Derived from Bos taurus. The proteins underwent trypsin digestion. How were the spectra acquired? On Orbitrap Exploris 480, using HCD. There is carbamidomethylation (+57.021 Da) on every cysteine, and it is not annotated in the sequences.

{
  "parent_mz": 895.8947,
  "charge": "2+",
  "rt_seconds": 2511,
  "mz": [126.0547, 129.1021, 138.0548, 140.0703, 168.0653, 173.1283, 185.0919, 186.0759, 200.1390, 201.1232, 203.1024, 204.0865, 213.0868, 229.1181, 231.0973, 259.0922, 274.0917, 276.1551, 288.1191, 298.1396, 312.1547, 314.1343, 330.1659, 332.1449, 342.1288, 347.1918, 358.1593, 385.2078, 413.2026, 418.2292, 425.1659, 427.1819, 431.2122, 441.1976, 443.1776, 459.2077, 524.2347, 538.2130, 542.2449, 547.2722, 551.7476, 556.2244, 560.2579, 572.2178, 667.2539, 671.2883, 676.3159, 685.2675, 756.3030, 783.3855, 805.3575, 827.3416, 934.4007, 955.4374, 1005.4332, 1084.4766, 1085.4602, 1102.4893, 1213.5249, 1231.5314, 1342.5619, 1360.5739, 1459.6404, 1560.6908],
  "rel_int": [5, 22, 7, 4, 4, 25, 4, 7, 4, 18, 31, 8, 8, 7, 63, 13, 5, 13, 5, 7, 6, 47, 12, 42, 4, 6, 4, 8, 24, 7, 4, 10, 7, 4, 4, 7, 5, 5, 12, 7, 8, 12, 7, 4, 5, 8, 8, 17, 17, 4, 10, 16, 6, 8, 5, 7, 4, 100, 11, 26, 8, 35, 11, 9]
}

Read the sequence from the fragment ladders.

The neutral mass calculated from the precursor m/z 895.8947 and charge 2+ is 1789.775 Da.

y series | from C-terminus | start H2O + H+ (19.018):
y2 276.1551: +257.1373 = a gap that could be E + K, or R + T
y3 347.1918: +71.0367 = A
y4 418.2292: +71.0374 = A
y5 547.2722: +129.0430 = E
y6 676.3159: +129.0437 = E
y7 805.3575: +129.0416 = E
y8 934.4007: +129.0432 = E
y9 1005.4332: +71.0325 = A
y10 1102.4893: +97.0561 = P
y11 1231.5314: +129.0421 = E
y12 1360.5739: +129.0425 = E
y13 1459.6404: +99.0665 = V
y14 1560.6908: +101.0504 = T
Subtracting the last y ion from MH+: 230.09 = a gap that could be E + T, or M + V

Starting from a proton (1.007), the b series reads from the N-terminus:
b2 231.0973: +230.0900 = a gap that could be E + T, or M + V
b3 332.1449: +101.0476 = T
b4 431.2122: +99.0673 = V
b5 560.2579: +129.0457 = E

These singly charged ions give only part of the sequence: [230.0900 Da]TVEEPAEEEEAA[257.1373 Da].

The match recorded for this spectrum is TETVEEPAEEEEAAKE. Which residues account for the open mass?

- TE: calculated 230.090, observed 230.0900
- KE: calculated 257.138, observed 257.1373
Peptide mass: 1789.774 Da (calculated).

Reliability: very strong
What each peak is: 276.1551 (y2), 347.1918 (y3), 418.2292 (y4), 547.2722 (y5), 676.3159 (y6), 805.3575 (y7), 934.4007 (y8), 1005.4332 (y9), 1102.4893 (y10), 551.7476 (y10^2+), 1231.5314 (y11), 1360.5739 (y12), 1459.6404 (y13), 1560.6908 (y14), 231.0973 (b2), 332.1449 (b3), 431.2122 (b4), 560.2579 (b5), 330.1659 (y3-17), 1084.4766 (y10-18), 1085.4602 (y10-17), 1213.5249 (y11-18), 1342.5619 (y12-18), 213.0868 (b2-18), 314.1343 (b3-18), 413.2026 (b4-18), 542.2449 (b5-18), 671.2883 (b6-18), 203.1024 (a2), 173.1283 (TV-28 internal), 200.1390 (AK internal), 201.1232 (TV internal), 229.1181 (VE internal), 259.0922 (EE internal), 298.1396 (EPA internal), 358.1593 (VEE internal), 427.1819 (EEPA internal), 459.2077 (ETVE internal), 556.2244 (PAEEE internal), 685.2675 (PAEEEE internal)